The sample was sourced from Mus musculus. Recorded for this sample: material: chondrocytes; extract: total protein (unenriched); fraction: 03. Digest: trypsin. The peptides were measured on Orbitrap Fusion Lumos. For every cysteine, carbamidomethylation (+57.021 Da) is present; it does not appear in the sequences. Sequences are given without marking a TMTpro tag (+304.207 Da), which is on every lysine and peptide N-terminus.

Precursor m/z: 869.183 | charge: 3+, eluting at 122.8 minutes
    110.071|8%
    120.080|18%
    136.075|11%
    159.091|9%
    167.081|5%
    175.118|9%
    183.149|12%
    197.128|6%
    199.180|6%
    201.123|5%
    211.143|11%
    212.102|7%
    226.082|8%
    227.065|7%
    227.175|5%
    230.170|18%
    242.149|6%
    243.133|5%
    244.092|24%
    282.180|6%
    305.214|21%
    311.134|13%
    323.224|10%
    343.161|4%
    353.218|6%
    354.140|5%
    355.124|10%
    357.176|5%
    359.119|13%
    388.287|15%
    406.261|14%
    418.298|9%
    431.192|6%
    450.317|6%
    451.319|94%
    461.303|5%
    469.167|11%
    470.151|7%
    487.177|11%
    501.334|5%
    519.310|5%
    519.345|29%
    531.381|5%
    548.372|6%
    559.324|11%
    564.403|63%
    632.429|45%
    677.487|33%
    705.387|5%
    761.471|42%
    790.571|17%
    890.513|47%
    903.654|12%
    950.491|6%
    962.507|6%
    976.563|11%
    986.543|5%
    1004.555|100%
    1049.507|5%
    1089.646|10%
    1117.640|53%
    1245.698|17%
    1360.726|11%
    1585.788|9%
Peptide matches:
1. TILEENIQDQDVLLLIK	0.99
Elemental formula: C105[13C]14H203N23[15N]4O36
Intensity explained: 72%
Bonds covered: 14 of 16
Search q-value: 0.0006
Protein: Ubiquitin-associated domain-containing protein 1 (Ubac1, Q8VDI7)
Location: 77-93
Organism: Mus musculus
Neutral mass: 2604.527 Da
Interpreted peaks: 451.319 -> y1 | 564.403 -> y2 | 677.487 -> y3 | 790.571 -> y4 | 903.654 -> y5 | 406.261 -> b1 | 519.345 -> b2 | 632.429 -> b3 | 761.471 -> b4 | 890.513 -> b5 | 1004.555 -> b6 | 1117.640 -> b7 | 1245.698 -> b8 | 1360.726 -> b9 | 501.334 -> b2-H2O | 986.543 -> b6-H2O | 1585.788 -> b11-H2O | 976.563 -> a6 | 1089.646 -> a7 | 199.180 -> int(IL-CO) | 226.082 -> int(EN-H2O) | 227.175 -> int(IL) | 242.149 -> int(IQ) | 243.133 -> int(LE) | 244.092 -> int(EN) | 343.161 -> int(QDV) | 357.176 -> int(ENI) | 359.119 -> int(DQD) | 487.177 -> int(QDQD) | 305.214 -> intact tag